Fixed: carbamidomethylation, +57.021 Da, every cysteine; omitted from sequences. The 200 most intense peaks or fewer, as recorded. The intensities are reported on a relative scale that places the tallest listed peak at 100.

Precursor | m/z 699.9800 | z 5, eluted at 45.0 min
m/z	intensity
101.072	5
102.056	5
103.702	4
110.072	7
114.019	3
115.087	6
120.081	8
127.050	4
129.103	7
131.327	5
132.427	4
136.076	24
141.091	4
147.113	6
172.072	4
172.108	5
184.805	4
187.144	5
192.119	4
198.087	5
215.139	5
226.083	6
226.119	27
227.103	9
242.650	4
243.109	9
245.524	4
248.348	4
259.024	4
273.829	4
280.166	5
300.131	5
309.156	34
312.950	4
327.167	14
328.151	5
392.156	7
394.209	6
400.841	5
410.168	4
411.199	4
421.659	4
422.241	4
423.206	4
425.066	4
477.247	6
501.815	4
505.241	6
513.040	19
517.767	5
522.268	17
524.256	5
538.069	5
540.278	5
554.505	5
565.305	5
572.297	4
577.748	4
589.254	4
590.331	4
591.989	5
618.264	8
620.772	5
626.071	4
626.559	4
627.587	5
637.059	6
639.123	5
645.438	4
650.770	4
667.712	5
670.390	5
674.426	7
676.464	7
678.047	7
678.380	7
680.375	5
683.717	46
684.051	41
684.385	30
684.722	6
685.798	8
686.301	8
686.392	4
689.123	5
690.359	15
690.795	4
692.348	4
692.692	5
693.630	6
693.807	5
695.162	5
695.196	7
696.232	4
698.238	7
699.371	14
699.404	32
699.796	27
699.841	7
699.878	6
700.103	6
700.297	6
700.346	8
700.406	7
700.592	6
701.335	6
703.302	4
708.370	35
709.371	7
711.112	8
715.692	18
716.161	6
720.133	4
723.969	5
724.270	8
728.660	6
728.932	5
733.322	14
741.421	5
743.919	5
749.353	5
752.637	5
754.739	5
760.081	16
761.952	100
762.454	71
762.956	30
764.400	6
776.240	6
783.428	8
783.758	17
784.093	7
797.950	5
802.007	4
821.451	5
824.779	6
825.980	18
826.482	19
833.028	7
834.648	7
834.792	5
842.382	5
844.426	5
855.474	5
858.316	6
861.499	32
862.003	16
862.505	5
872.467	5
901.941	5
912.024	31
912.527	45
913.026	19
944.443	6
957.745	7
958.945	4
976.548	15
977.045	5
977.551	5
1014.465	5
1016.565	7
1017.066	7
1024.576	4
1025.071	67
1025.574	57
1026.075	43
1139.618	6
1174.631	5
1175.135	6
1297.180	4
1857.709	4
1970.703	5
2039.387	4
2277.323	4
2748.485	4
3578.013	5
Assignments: a1 at 101.072 | imm E at 102.056 | imm H at 110.072 | y1-H2O at 129.103 | y1 at 147.113 | int. GN at 172.072 | int. TL-CO at 187.144 | int. TL at 215.139 | b2-NH3 at 226.083 | int. PQ at 226.119 | int. PE at 227.103 | b2 at 243.109 | int. AGGN at 300.131 | int. PQT-H2O at 309.156 | int. PQT at 327.167 | int. PET at 328.151 | int. PAPQ at 394.209 | b4-NH3 at 410.168 | b5-H2O at 522.268 | b5 at 540.278 | a7 at 680.375 | y19^3 at 683.717 | y19^3 isotope at 684.051 | y19^3 2nd isotope at 684.385 | y19^3 3rd isotope at 684.722 | b7-H2O at 690.359 | b7 at 708.370 | b7 isotope at 709.371 | y14^2 at 761.952 | y14^2 isotope at 762.454 | y14^2 2nd isotope at 762.956 | y23^3 at 783.428 | y23^3 isotope at 783.758 | y23^3 2nd isotope at 784.093 | y15^2 at 825.980 | y15^2 isotope at 826.482 | y16^2 at 861.499 | y16^2 isotope at 862.003 | y16^2 2nd isotope at 862.505 | y17^2 at 912.024 | y17^2 isotope at 912.527 | y17^2 2nd isotope at 913.026 | y18^2 at 976.548 | y18^2 isotope at 977.045 | y18^2 2nd isotope at 977.551 | y19-NH3^2 at 1016.565 | y19-NH3^2 isotope at 1017.066 | y19^2 at 1025.071 | y19^2 isotope at 1025.574 | y19^2 2nd isotope at 1026.075 | y23^2 at 1174.631 | y23^2 isotope at 1175.135
Leading candidate: QNPSLPAPQTLAGGNPETAQPHAGTLPRPRPVPK with an M+1 precursor, leaning; QNPSLPAPQTLAGGN(deam)PETAQPHAGTLPRPRPVPK, doubtful
From protein: Rho GTPase-activating protein 17 (ARHGAP17, Q68EM7); Location: 769-802

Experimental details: Sample organism: Homo sapiens. Sample conditions: strain: HEK293; material: cells; fraction: 06. The proteins were cleaved with trypsin. Fragmentation technique: HCD.